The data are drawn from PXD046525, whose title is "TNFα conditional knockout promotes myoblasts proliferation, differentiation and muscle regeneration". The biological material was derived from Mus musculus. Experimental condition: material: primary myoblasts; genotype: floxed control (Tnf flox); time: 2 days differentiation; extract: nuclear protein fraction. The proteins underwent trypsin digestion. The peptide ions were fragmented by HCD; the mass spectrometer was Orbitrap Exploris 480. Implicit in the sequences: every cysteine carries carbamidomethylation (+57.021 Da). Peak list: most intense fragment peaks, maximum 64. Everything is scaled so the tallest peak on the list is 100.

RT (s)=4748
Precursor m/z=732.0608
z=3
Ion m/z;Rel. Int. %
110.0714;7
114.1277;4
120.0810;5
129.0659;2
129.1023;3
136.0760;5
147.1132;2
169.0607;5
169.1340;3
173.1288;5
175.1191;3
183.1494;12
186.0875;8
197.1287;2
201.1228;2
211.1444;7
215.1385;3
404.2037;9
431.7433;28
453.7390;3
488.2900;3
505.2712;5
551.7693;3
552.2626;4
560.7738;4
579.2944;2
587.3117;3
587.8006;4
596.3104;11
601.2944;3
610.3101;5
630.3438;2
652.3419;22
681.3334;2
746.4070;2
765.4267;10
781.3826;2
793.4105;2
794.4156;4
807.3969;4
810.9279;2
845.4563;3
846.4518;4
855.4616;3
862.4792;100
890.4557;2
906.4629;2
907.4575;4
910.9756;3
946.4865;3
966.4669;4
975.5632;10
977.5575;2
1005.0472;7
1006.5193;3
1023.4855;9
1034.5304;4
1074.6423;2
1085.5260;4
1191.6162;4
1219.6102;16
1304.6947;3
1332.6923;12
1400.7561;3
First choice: GQGSTLHLGDGPVLPIFQTTR [very strong, 99%]
Modified residues: none; Molecular formula: C97H156N28O30; Calculated mass: 2193.1542 Da; Explained intensity: 74%; Cleavages seen: 12 of 20; Protein match: Myosin XVIIIb (Myo18b, E9PV66); Location: 2305-2325; Species: Mus musculus; Neutral mass: 2193.161 Da
Assigned peaks:
* 862.48 = y7
* 431.74 = y7^2
* 652.34 = y5
* 1219.61 = b13
* 1332.69 = b14
* 183.15 = int. LP-28
* 975.56 = y8
* 765.43 = y6
* 1023.49 = b11
* 186.09 = b2
* 110.07 = immonium H
* 211.14 = int. LP
* 1005.05 = y19^2
* 610.31 = b13^2
* 120.08 = immonium F
* 505.27 = y4
* 169.06 = b2-17
* 794.42 = b8
* 966.47 = b10
* 560.77 = b12^2
* 552.26 = b12-17^2
* 1191.62 = a13
* 488.29 = y8^2
* 169.13 = int. PV-28
* 1304.69 = a14
* 1400.76 = y13
* 175.12 = y1
* 551.77 = b12-18^2
* 215.14 = int. TL
* 845.46 = b17^2
* 197.13 = int. PV
* 681.33 = b7
* 1074.64 = y9